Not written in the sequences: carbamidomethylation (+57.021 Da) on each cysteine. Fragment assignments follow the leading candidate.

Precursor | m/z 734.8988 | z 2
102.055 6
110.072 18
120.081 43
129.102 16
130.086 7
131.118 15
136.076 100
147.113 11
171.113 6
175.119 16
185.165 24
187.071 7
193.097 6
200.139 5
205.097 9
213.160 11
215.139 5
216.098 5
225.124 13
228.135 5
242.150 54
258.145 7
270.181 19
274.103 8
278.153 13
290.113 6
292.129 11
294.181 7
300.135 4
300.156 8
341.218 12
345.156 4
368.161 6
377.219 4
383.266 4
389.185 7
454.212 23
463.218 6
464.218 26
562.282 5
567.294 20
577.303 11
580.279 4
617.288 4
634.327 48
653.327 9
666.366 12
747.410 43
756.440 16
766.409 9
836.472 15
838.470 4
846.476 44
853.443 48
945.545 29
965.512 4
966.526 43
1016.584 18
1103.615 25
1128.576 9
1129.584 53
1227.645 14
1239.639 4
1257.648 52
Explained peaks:
* 136.076 = immonium Y
* 242.150 = b2
* 120.081 = immonium F
* 454.212 = y3
* 567.294 = y4
* 270.181 = GLV internal
* 129.102 = y1-H2O
* 836.472 = y7
* 1227.645 = y10
* 225.124 = b2-NH3
* 666.366 = y5
* 341.218 = b3
* 147.113 = y1
* 1128.576 = y9
* 300.156 = EGL internal
* 130.086 = y1-NH3
* 294.181 = y2
* 463.218 = YEGL internal
* 102.055 = immonium E
* 383.266 = GLVL internal
* 965.512 = y8
Candidate: IQVYEGLVLCFK (moderate) or IQVYEGLVICFK (very low)
The I/L forms fit the peaks equally well.
Neutral mass: 1467.783 Da
Probably co-isolated: FGYSAVVLGLGEMK (2+), giving b2 205.097, y2 278.153, b3 368.161, y4 464.218, y5 577.303, y6 634.327, y7 747.410, y8 846.476, y9 945.545, y10 1016.584, y11 1103.615

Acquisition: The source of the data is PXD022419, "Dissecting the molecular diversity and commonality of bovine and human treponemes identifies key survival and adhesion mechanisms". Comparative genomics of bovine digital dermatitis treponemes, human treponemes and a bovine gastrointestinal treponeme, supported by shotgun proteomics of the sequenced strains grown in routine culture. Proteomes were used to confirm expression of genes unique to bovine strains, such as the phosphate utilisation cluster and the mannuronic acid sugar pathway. Recorded for this sample: organism: Treponema phagedenis; material: cell pellet. The enzyme used for digestion was trypsin. MS used: Q Exactive.